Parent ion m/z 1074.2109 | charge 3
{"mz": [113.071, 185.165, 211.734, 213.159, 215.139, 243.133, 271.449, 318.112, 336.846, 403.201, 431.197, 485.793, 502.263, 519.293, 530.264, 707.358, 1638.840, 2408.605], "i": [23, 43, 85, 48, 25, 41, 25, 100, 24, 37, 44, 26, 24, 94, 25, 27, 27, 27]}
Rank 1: unassigned
Neutral mass: 3219.611 Da

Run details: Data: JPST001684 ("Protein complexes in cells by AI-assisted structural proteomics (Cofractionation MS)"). Taxon: Bacillus subtilis subsp. subtilis str. 168. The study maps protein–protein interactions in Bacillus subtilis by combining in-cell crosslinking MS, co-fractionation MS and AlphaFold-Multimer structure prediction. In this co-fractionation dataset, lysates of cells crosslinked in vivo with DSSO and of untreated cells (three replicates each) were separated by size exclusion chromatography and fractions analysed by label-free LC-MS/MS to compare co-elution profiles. Experimental condition: strain: 168. Protein cleavage by trypsin. Instrument = Q Exactive.